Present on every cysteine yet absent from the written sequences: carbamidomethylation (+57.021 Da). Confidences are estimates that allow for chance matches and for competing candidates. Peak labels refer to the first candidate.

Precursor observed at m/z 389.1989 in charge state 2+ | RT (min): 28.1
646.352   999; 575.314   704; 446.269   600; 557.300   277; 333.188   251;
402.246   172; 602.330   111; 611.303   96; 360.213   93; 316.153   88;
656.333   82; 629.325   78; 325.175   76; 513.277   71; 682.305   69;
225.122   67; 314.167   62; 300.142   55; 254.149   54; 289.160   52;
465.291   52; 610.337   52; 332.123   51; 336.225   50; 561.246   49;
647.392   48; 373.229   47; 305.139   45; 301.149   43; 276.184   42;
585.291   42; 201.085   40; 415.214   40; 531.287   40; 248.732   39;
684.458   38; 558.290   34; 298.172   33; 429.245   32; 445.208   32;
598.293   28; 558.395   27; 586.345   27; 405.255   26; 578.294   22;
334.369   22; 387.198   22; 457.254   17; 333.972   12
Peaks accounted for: y3 +TGR 333.19, y4 +L 446.27, y5 +E 575.31, y6 +A 646.35, b3 +MAE 332.12, b4 +L 445.21, y4-NH3 429.25, y5-H2O 557.30, y5-NH3 558.29, y6-NH3 629.33, int. AE 201.09, int. AEL 314.17, int. AELT 415.21
Rank 1: MAELTGR
Confidence in the match: fairly high
Modified residues: none | Monoisotopic mass: 776.3851 Da | Intensity explained: 63% | Backbone bonds with an ion: 4 of 6 | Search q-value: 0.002 | Peptide ends: one end was not made by the enzyme

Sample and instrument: Sampled organism(s): Caulobacter vibrioides NA1000. Recorded for this sample: strain: NA1000; material: whole cells. Protease: trypsin. Analysis was carried out on timsTOF Pro.